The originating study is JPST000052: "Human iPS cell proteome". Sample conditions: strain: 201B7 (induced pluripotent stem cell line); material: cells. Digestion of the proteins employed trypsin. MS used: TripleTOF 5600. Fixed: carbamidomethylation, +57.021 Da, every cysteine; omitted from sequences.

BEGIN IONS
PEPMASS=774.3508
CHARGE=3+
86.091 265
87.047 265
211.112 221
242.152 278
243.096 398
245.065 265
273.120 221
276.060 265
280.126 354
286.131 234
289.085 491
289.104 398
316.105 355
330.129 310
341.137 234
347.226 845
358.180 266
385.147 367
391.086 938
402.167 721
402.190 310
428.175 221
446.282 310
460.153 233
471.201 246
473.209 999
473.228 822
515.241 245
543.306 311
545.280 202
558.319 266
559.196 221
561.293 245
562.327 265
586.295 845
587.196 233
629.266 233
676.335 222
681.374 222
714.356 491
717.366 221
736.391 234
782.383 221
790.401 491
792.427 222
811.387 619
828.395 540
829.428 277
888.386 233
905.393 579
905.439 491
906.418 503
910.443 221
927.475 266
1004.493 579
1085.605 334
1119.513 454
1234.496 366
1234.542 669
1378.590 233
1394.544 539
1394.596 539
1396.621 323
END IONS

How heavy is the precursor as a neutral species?
Neutral mass: 2320.031 Da; formula: (m/z − 1.00728) × 3.

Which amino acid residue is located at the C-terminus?
Lysine, written K.

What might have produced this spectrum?
CQLALQNVCDDVDNDDVSLK (near certain)

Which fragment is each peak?
330.129,internal-DDV
347.226,y3
385.147,b3-NH3
473.209,b4
543.306,y5-H2O
586.295,b5
714.356,b6
790.401,y7
811.387,b7-NH3
828.395,b7
888.386,y8-NH3
905.439,y8
910.443,b8-NH3
927.475,b8
1004.493,y9
1119.513,y10
1234.542,y11
1394.596,y12

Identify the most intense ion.
m/z: 473.209 | Ion: b4 | Description: the first 4 residues (CQLA), charge 1+